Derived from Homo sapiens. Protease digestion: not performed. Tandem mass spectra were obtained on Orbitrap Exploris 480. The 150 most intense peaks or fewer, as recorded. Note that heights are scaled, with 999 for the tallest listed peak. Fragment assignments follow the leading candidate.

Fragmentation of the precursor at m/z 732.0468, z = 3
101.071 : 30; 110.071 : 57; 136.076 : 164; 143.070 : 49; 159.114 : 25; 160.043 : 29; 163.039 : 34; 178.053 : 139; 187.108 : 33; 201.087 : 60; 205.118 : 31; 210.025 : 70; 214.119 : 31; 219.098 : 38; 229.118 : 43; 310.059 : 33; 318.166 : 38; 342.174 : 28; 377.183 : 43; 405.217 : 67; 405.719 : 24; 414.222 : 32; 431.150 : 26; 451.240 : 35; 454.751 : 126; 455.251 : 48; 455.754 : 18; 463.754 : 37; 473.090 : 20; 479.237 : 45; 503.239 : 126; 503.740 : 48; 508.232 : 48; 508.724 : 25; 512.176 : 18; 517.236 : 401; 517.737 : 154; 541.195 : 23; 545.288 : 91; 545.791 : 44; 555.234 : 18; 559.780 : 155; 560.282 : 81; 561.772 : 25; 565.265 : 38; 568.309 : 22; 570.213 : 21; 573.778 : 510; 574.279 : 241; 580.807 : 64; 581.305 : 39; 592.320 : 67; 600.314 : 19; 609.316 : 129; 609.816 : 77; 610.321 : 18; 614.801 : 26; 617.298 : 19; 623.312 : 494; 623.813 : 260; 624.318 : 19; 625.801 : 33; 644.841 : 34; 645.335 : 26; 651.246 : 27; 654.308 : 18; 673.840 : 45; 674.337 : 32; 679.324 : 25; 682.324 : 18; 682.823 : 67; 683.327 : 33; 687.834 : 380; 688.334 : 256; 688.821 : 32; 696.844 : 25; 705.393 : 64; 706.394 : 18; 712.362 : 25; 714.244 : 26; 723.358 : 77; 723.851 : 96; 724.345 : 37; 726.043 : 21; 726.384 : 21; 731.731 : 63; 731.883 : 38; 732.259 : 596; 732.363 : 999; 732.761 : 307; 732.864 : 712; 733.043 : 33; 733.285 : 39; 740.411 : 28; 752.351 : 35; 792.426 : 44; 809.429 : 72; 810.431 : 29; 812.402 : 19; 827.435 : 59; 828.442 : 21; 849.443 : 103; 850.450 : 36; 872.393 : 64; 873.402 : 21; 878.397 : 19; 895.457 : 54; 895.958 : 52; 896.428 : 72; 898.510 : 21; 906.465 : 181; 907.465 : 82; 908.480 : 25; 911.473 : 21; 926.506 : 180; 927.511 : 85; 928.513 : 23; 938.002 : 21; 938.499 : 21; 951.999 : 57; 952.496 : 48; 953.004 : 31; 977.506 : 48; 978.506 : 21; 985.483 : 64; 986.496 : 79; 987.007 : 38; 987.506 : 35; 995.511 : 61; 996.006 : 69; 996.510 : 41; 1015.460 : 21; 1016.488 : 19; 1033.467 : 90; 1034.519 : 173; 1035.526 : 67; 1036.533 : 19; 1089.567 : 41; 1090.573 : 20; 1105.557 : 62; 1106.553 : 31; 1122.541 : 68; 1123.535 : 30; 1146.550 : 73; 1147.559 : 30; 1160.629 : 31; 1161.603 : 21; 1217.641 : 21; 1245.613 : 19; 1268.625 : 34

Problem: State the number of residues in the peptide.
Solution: Residue count: 24.

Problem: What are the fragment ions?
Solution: 205.118 [y2]; 705.393 [y7]; 792.426 [y8]; 849.443 [y9]; 906.465 [y10]; 977.506 [y11]; 1034.519 [y12]; 1105.557 [y13]; 1268.625 [y14]; 740.411 [b8]; 827.435 [b9]; 414.222 [b9^2]; 926.506 [b10]; 463.754 [b10^2]; 1089.567 [b11]; 545.288 [b11^2]; 1160.629 [b12]; 580.807 [b12^2]; 1217.641 [b13]; 609.316 [b13^2]; 644.841 [b14^2]; 895.457 [b20^2]; 951.999 [b21^2]; 995.511 [b22^2]; 187.108 [y2-H2O]; 625.801 [y14-H2O^2]; 809.429 [b9-H2O]; 405.217 [b9-H2O^2]; 908.480 [b10-H2O]; 454.751 [b10-H2O^2]; 600.314 [b13-H2O^2]; 986.496 [b22-H2O^2]; 898.510 [a10]; 726.043 [precursor-H2O^3]; 136.076 [immonium Y]; 405.719 [b9-H2O^2 13C]; 455.251 [b10-H2O^2 13C]; 455.754 [b10-H2O^2 13C2]; 545.791 [b11^2 13C]; 581.305 [b12^2 13C]; 609.816 [b13^2 13C]; 610.321 [b13^2 13C2]; 706.394 [y7 13C]; 726.384 [precursor-H2O^3 13C]; 810.431 [b9-H2O 13C]; 828.442 [b9 13C]; 850.450 [y9 13C]; 895.958 [b20^2 13C]; 907.465 [y10 13C]; 927.511 [b10 13C]; 928.513 [b10 13C2]; 952.496 [b21^2 13C]; 953.004 [b21^2 13C2]; 978.506 [y11 13C]; 996.006 [b22^2 13C]; 996.510 [b22^2 13C2]; 1035.526 [y12 13C]; 1036.533 [y12 13C2]; 1090.573 [b11 13C]; 1106.553 [y13 13C]

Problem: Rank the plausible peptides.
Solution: ARPVSSAASVYAGAGGSGSRISVS
Probability: 0.99
Likely co-fragmented peptide: VNQHLC[Carbamidomethyl]GSHLVEA/2 at m/z 732.36, with 214.119 [b2]; 219.098 [y2]; 318.166 [y3]; 479.237 [b4]; 568.309 [y5]; 592.320 [b5]; 712.362 [y7]; 752.351 [b6]; 872.393 [y8]; 985.483 [y9]; 1033.467 [b9]; 1122.541 [y10]; 1146.550 [b10]; 1245.613 [b11]